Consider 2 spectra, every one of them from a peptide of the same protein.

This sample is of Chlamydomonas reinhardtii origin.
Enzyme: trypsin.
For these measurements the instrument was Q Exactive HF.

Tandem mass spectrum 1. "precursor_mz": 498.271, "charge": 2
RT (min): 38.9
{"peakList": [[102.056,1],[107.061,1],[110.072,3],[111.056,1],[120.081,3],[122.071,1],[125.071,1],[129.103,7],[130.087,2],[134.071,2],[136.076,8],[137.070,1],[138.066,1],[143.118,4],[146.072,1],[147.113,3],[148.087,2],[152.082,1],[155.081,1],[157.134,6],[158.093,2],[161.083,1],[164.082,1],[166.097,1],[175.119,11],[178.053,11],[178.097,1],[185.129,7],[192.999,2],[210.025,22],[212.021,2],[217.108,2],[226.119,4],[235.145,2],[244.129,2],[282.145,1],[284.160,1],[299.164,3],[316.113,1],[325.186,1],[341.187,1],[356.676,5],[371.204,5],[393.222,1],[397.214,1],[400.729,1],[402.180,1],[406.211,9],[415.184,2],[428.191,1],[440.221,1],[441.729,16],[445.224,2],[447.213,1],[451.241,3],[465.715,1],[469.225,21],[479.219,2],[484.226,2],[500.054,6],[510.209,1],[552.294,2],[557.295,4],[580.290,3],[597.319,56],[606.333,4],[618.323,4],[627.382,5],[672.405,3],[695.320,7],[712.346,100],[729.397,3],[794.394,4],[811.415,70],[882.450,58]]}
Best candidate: IAVDKYMR [very high]
Assignments:
136.076,imm(Y)
157.134,a2
158.093,y1-NH3
175.119,y1
185.129,b2
244.129,int(DK)
299.164,y4++
356.676,y5++
406.211,y6++
441.729,y7++
469.225,y3
580.290,y4-NH3
597.319,y4
695.320,y5-NH3
712.346,y5
794.394,y6-NH3
811.415,y6
882.450,y7

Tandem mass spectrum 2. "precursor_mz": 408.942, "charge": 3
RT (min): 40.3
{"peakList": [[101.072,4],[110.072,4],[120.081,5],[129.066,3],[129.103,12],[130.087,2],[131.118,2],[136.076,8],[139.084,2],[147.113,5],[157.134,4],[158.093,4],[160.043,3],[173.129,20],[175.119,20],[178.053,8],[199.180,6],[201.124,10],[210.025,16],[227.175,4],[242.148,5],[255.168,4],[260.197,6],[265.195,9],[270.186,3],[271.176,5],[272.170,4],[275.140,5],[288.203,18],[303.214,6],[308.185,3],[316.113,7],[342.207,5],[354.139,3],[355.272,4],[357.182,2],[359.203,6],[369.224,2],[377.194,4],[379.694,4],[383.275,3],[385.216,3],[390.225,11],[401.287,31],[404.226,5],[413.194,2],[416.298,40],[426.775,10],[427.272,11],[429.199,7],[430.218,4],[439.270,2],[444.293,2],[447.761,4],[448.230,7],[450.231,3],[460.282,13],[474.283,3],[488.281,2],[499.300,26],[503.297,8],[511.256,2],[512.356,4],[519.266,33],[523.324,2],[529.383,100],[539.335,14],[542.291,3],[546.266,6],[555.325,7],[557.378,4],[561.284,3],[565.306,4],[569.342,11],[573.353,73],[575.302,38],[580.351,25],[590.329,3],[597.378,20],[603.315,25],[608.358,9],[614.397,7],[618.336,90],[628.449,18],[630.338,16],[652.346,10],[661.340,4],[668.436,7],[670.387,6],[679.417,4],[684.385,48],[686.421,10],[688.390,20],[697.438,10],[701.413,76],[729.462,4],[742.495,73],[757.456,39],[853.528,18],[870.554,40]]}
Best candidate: KLIQGGVLLRK [very high]
Assignments:
101.072,imm(Q)
129.103,y1-H2O
130.087,y1-NH3
147.113,y1
265.195,y4++
303.214,y2
355.272,b3
383.275,int(LLR)
416.298,y3
512.356,y4-NH3
523.324,b5-NH3
529.383,y4
580.351,b6-NH3
597.378,b6
628.449,y5
679.417,b7-NH3
742.495,y7
853.528,y8-NH3
870.554,y8

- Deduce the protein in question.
  NADH:ubiquinone reductase (non-electrogenic) (CHLRE_16g691552v5, A0A2K3CWA6).

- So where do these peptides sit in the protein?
  KLIQGGVLLRK (292-302), IAVDKYMR (351-358).

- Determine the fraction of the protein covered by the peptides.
  Of 543 residues, they cover 19 (3%).